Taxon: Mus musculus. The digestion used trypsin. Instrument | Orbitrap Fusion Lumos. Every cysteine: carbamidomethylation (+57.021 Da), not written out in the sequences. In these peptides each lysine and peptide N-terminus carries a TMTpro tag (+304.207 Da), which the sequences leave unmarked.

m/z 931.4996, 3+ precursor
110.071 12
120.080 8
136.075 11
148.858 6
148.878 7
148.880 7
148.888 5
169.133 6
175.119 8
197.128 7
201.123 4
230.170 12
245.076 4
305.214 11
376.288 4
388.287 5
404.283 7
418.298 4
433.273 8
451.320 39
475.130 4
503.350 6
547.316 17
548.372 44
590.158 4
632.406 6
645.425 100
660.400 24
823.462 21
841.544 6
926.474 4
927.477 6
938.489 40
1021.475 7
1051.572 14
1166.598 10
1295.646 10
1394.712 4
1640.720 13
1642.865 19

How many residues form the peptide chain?
It has 19 residues.

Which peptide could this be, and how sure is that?
QNLYDLDEDDDIVVPVPPK
Match confidence: almost certain, 99%

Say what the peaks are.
[(451.320, "y1"), (548.372, "y2"), (645.425, "y3"), (841.544, "y5"), (433.273, "b1"), (547.316, "b2"), (660.400, "b3"), (823.462, "b4"), (938.489, "b5"), (1051.572, "b6"), (1166.598, "b7"), (1295.646, "b8"), (1640.720, "b11"), (632.406, "a3"), (169.133, "int VP-CO"), (197.128, "int VP"), (245.076, "int DE"), (475.130, "int DEDD"), (136.075, "Y immonium"), (305.214, "intact tag")]

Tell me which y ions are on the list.
y1, y2, y3 and y5.

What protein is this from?
Polymerase delta-interacting protein 3 (Poldip3, Q8BG81), residues 179 to 197.

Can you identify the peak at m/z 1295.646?
The signal at m/z 1295.646 corresponds to b8, namely the first 8 residues (QNLYDLDE), charge 1+.